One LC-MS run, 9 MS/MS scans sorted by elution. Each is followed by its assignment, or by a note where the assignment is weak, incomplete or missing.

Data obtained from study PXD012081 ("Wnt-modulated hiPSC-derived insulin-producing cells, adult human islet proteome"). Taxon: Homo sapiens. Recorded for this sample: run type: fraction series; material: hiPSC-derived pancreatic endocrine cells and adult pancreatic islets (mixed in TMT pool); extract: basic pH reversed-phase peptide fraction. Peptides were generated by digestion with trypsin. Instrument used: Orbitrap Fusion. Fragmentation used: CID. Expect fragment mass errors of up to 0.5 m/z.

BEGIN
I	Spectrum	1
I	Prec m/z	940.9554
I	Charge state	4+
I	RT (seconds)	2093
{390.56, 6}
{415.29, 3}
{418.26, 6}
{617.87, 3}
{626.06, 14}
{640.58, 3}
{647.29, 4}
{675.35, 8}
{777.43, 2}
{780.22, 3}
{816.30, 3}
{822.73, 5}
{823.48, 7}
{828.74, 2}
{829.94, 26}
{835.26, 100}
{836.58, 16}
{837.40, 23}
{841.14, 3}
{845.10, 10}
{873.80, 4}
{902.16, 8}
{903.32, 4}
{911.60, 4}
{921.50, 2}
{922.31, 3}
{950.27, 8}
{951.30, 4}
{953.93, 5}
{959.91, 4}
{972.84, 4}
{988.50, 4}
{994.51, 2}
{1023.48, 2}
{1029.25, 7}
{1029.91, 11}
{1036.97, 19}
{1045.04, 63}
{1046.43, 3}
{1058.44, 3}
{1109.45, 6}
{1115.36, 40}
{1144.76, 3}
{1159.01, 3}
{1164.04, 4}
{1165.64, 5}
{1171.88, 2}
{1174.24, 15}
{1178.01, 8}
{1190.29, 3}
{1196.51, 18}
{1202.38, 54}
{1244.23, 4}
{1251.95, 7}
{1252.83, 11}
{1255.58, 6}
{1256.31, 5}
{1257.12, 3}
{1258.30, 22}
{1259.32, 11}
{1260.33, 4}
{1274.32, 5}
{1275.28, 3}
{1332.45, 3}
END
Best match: [TMT6plex]-GMP[Oxidation]GSP[Oxidation]GGPGSDGK[TMT6plex]P[Oxidation]GPP[Oxidation]GSQGESGRP[Oxidation]GPP[Oxidation]GPSGPR
Estimated confidence: uncertain
Not ruled out: [TMT6plex]-GMP[Oxidation]GSP[Oxidation]GGPGSDGK[TMT6plex]P[Oxidation]GP[Oxidation]PGSQGESGRP[Oxidation]GPP[Oxidation]GPSGPR, outside chance
Annotated peaks, assuming the first: 626.06: y13++ | 675.35: b5 | 780.22: y8 | 835.26: y24+++ | 836.58: b14++ | 837.40: y9 | 845.10: b7 | 950.27: y10 | 951.30: y10 13C | 959.91: y20++ | 1045.04: y22++ | 1115.36: y34+++ | 1251.95: y24++ | 1258.30: b12 | 1259.32: b12 13C

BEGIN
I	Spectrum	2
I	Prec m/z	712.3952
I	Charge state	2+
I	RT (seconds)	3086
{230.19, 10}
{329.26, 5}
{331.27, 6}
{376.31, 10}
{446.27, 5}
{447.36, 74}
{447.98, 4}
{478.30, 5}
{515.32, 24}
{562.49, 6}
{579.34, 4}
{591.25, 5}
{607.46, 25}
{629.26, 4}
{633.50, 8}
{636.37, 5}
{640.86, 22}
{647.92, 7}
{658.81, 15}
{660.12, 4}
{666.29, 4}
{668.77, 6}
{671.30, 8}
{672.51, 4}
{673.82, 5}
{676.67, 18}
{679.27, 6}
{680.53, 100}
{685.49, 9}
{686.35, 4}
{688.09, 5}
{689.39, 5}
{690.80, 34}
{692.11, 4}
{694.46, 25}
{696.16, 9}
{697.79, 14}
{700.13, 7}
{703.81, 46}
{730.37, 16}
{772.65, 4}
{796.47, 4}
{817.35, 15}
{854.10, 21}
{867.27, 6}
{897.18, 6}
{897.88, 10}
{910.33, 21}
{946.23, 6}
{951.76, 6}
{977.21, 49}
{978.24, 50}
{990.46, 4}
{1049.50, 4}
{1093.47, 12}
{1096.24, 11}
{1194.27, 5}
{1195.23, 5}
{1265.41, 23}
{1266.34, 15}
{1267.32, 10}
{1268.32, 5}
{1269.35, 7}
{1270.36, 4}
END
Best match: [TMT6plex]-TFESPADAK[TMT6plex]
Estimated confidence: secure
Annotated peaks: 331.27: b1 | 376.31: y1 | 447.36: y2 | 478.30: b2 | 562.49: y3 | 579.34: a3 | 607.46: b3 | 633.50: y4 | 666.29: a4 | 694.46: b4 | 703.81: prec-H2O++ | 730.37: y5 | 817.35: y6 | 977.21: b7 | 1093.47: y8

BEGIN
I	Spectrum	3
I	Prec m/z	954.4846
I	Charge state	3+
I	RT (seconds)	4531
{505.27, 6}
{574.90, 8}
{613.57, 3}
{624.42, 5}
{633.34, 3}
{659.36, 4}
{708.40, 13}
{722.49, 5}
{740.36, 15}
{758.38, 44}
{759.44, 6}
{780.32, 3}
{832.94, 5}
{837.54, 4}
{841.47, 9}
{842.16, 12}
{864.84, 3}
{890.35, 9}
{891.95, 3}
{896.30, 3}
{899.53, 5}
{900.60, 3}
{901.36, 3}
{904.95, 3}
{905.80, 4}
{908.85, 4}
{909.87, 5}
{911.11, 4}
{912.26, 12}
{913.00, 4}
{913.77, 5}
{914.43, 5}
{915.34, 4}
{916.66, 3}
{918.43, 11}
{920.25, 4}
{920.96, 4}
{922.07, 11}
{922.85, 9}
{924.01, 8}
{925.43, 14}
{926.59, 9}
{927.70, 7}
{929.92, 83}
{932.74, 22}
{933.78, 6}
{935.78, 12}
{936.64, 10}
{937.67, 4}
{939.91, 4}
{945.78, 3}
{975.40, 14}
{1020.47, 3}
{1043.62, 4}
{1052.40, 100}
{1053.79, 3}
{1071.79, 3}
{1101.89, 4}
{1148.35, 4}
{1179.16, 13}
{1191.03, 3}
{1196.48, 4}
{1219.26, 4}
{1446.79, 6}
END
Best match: [TMT6plex]-QTISVPGPP[Oxidation]GPP[Oxidation]GPP[Oxidation]GPP[Oxidation]GTM[Oxidation]GASSGVR
Estimated confidence: outside chance
Annotated peaks: 505.27: y5 | 574.90: y12++ | 633.34: y7 | 659.36: b4 | 708.40: y15++ | 740.36: b5-H2O | 758.38: b5 | 759.44: b5 13C | 780.32: y8 | 842.16: y18++ | 912.26: b7 | 975.40: y21++ | 1052.40: y23++ | 1101.89: y24++ | 1148.35: y12 | 1179.16: b23++ | 1446.79: b13

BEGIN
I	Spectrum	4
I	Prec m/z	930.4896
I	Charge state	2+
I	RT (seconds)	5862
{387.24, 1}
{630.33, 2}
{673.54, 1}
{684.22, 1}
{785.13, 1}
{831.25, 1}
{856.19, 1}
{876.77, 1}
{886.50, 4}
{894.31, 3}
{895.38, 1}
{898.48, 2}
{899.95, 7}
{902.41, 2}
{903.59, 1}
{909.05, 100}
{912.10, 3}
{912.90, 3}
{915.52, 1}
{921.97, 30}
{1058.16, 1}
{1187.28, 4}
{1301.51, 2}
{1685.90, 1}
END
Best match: [TMT6plex]-GYSFTTTAER[Deamidated]EIVR
Estimated confidence: favoured
Annotated peaks: 387.24: y3 | 886.50: b6 | 1187.28: b9

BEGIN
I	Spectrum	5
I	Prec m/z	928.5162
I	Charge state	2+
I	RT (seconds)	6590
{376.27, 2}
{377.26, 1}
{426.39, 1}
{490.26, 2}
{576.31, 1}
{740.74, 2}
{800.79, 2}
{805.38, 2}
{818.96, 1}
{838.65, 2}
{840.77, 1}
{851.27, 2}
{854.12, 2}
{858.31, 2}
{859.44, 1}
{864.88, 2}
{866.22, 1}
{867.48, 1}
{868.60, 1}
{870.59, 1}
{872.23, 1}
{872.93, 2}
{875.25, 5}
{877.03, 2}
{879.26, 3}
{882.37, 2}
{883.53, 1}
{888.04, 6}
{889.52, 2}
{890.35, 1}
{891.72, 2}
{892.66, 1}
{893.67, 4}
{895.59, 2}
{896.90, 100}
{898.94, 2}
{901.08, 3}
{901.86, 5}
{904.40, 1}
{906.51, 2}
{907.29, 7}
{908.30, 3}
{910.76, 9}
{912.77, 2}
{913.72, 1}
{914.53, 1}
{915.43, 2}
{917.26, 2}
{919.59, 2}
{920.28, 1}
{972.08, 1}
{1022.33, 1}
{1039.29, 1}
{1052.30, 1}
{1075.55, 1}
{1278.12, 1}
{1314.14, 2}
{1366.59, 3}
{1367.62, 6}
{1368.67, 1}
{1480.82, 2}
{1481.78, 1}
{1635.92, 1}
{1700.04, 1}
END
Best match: [TMT6plex]-M[Oxidation]LPSTFETQSLK[TMT6plex]
Estimated confidence: favoured
Annotated peaks: 1366.59: y10 | 1367.62: b10 | 1368.67: b10 13C

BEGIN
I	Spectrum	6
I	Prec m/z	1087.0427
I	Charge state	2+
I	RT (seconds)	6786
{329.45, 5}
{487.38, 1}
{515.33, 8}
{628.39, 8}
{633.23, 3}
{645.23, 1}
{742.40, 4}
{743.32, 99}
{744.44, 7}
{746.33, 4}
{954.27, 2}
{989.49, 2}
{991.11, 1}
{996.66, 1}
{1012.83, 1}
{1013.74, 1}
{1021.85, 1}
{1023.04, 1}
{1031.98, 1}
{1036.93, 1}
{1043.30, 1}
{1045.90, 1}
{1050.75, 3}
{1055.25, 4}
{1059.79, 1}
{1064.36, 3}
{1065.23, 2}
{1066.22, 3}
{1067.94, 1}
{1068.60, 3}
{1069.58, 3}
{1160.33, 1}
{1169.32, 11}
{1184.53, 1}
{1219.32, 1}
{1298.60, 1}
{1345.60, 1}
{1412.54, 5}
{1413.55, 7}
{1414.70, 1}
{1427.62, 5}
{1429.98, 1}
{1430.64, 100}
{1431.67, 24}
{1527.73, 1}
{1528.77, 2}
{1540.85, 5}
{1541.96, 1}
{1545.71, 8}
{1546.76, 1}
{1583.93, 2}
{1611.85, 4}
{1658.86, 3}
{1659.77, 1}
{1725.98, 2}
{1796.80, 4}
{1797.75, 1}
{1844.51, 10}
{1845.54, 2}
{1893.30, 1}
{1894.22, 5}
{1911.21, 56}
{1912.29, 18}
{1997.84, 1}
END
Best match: [TMT6plex]-VWLDPNETNEIANAN[Deamidated]SR
Estimated confidence: probable
Annotated peaks: 329.45: b1 | 515.33: b2 | 628.39: b3 | 633.23: y6 | 743.32: b4 | 744.44: b4 13C | 746.33: y7 | 1298.60: b9 | 1412.54: y13-H2O | 1413.55: y13-NH3 | 1414.70: y13-NH3 13C | 1427.62: b10 | 1430.64: y13 | 1431.67: y13 13C | 1540.85: b11 | 1541.96: b11 13C | 1545.71: y14 | 1546.76: y14 13C | 1611.85: b12 | 1658.86: y15 | 1659.77: y15 13C | 1725.98: b13 | 1796.80: b14 | 1797.75: b14 13C | 1844.51: y16 | 1845.54: y16 13C

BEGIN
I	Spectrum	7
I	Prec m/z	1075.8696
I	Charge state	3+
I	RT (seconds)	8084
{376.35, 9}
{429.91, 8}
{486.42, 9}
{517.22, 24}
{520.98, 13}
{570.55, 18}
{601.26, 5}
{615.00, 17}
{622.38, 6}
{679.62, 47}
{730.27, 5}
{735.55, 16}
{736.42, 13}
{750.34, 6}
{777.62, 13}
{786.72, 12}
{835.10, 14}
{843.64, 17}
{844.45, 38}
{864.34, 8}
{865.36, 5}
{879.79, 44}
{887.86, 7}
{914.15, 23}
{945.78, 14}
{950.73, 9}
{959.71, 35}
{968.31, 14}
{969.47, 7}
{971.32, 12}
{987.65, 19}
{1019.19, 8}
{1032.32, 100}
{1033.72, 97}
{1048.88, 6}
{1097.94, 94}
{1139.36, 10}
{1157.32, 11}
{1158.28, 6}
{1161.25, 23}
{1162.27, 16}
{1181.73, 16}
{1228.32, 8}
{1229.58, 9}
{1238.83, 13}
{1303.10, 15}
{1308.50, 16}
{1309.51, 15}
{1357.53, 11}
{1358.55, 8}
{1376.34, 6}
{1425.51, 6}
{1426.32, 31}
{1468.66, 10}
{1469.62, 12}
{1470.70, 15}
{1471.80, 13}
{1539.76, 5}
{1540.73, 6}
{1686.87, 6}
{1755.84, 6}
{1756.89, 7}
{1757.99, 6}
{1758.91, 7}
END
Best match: [TMT6plex]-AYHEQLSVAEITN[Deamidated]AC[Carbamidomethyl]FEPANQM[Oxidation]VK[TMT6plex]
Estimated confidence: favoured
Annotated peaks: 376.35: y1 | 429.91: b5++ | 486.42: b6++ | 601.26: b3 | 615.00: b9++ | 622.38: y3 | 679.62: b10++ | 730.27: b4 | 750.34: y4 | 786.72: b12++ | 835.10: b13-H2O++ or b13-NH3++ | 843.64: b13++ | 864.34: y5 | 865.36: y5 13C | 879.79: b14++ | 959.71: b15++ | 971.32: b6 | 1032.32: y7 | 1097.94: b17++ | 1139.36: b8-H2O | 1157.32: b8 | 1158.28: b8 13C | 1161.25: y8 | 1162.27: y8 13C | 1181.73: b19++ | 1228.32: b9 | 1229.58: b20-H2O++ | 1238.83: b20++ | 1303.10: b21++ | 1308.50: y9 | 1309.51: y9 13C | 1357.53: b10 | 1358.55: b10 13C | 1376.34: b22++ | 1425.51: b23++ | 1468.66: y10 | 1469.62: y10 13C | 1470.70: b11 | 1471.80: b11 13C | 1539.76: y11 | 1540.73: y11 13C | 1686.87: b13 | 1755.84: y13 | 1756.89: y13 13C

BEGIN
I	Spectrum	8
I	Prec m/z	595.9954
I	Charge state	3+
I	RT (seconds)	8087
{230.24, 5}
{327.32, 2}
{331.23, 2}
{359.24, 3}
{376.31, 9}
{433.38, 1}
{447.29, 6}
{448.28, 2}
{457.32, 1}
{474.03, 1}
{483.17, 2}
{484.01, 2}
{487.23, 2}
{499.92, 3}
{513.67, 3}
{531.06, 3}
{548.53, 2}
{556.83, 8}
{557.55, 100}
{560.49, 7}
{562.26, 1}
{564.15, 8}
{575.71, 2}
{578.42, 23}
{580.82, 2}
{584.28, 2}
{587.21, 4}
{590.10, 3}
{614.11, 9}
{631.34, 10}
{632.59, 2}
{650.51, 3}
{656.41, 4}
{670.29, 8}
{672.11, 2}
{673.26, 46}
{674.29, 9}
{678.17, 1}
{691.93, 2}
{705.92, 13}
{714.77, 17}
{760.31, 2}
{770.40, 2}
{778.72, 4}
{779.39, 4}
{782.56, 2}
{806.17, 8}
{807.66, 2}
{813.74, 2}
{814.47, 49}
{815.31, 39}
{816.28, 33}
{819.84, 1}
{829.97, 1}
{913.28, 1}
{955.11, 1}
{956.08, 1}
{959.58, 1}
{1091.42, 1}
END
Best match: [TMT6plex]-EQADFAIEALAK[TMT6plex] + a sodium ion in place of a proton (+21.982 Da) (site open)
Estimated confidence: favoured
Not ruled out: [TMT6plex]-EQADFALEALAK[TMT6plex] and a sodium ion in place of a proton (+21.982 Da), position not fixed by the fragments, outside chance
Annotated peaks, assuming the first: 376.31: y1 | 447.29: y2 | 484.01: y7++ | 487.23: b2 | 557.55: y8++ | 560.49: y3 | 578.42: b8++ | 590.10: prec-H2O+++ | 614.11: b9++ | 631.34: y4 | 650.51: y10++ | 656.41: b4-NH3 | 670.29: b10++ | 673.26: b4 | 674.29: b4 13C | 714.77: y11++

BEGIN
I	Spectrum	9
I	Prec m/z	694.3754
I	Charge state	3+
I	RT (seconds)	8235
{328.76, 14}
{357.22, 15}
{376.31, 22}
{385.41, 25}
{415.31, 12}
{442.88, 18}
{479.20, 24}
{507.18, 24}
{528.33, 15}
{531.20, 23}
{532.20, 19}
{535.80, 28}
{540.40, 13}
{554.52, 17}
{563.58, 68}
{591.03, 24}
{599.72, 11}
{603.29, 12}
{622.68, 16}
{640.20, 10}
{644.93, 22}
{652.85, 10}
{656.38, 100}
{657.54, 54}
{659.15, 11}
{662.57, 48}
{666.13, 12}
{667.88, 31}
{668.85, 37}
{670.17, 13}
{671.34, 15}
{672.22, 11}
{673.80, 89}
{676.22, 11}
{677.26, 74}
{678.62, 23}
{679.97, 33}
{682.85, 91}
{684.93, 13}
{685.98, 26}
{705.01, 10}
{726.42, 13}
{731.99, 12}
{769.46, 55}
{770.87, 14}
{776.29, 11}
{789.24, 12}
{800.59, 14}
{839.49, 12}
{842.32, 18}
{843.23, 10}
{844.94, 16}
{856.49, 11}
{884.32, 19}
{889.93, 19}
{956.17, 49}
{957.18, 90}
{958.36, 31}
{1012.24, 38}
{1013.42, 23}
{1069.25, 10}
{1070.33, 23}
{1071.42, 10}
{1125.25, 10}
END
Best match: [TMT6plex]-ANLQIDQINTD[Dehydrated]LNLER
Estimated confidence: favoured
Not ruled out: [TMT6plex]-ANLQIDQINT[Dehydrated]DLNLER, outside chance
Annotated peaks, assuming the first: 415.31: b2 | 528.33: b3 | 531.20: y4 | 563.58: b8++ | 599.72: y10++ | 656.38: b4 | 657.54: b4 13C | 769.46: b5 | 842.32: y7 | 843.23: y7 13C | 884.32: b6 | 956.17: y8 | 1012.24: b7 | 1013.42: b7 13C